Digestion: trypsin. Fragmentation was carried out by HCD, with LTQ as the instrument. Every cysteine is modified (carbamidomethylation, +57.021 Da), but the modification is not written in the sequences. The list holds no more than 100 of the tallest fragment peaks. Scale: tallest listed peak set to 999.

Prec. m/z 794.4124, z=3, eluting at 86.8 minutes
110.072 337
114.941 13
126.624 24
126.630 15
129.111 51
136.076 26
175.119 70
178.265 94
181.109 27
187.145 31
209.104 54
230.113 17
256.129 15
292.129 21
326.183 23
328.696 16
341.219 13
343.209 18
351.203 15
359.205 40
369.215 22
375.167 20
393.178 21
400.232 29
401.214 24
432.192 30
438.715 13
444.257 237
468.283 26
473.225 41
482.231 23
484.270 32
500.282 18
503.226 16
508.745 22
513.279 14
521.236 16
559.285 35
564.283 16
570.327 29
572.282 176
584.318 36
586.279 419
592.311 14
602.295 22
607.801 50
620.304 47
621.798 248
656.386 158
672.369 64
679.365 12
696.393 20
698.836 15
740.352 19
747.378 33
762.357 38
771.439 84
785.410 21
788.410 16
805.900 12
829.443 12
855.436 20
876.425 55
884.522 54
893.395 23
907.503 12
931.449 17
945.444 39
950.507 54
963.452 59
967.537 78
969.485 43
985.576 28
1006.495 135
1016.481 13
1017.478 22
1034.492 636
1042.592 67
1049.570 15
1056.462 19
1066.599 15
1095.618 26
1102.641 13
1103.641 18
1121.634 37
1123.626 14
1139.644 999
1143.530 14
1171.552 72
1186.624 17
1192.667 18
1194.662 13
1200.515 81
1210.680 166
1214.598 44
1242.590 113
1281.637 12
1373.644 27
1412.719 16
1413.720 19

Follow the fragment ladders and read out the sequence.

The precursor ion at m/z 794.4124 carries charge 3+, so its neutral mass is 2380.215 Da.

y ladder, read from the C-terminal end, beginning with water plus a proton (19.018):
y1 175.119: +156.101 = R
y3 343.209: +168.090 = a gap that fits A + P (order open)
y4 444.257: +101.048 = T
y5 559.285: +115.028 = D
y6 672.369: +113.084 = L/I
y7 771.439: +99.070 = V
y8 884.522: +113.083 = L/I
y9 985.576: +101.054 = T
y10 1042.592: +57.016 = G
y11 1139.644: +97.052 = P
y12 1210.680: +71.036 = A
Taking the last y ion from MH+ leaves 1170.54 = residues not identified by this step

b series, reading in from the N-terminus, initial value a proton (1.007):
b? 513.279: +512.272 = residues not identified by this step
b? 584.318: +71.039 = A
b? 747.378: +163.060 = Y
b? 876.425: +129.047 = E
b? 963.452: +87.027 = S
b? 1034.492: +71.040 = A
b? 1171.552: +137.060 = H
b? 1242.590: +71.038 = A

Combined: [gap 512.272]AYESAHAPGTLVLDT[gap 168.090]R. These steps give only the mass of each gap. L stands for leucine or isoleucine, which have the same mass.

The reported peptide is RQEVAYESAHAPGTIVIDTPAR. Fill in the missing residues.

RQEV weighs 512.271, for the gap of 512.272.
PA weighs 168.090, for the gap of 168.090.
Whole peptide: calculated 2380.214 Da, measured 2380.215.

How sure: very high
Peaks accounted for:
y1 175.119
y3 343.209
y4 444.257
y5 559.285
y6 672.369
y7 771.439
y8 884.522
y9 985.576
y10 1042.592
y11 1139.644
y11++ 570.327
y12 1210.680
b4 513.279
b5 584.318
b6 747.378
b7 876.425
b7++ 438.715
b8 963.452
b8++ 482.231
b9 1034.492
b10 1171.552
b10++ 586.279
b11 1242.590
b11++ 621.798
b13++ 698.836
b15++ 805.900
b16++ 855.436
b18++ 969.485
y3-NH3 326.183
y11-H2O 1121.634
y12-H2O 1192.667
b8-H2O 945.444
b8-H2O++ 473.225
b9-H2O 1016.481
b9-H2O++ 508.745
b14-H2O++ 740.352
a9 1006.495
a11 1214.598
p-H2O+++ 788.410
internal AH-CO 181.109
internal AH 209.104
internal PGT 256.129
internal PGTI 369.215
internal PGTIV 468.283
Imm-H 110.072
Imm-Y 136.076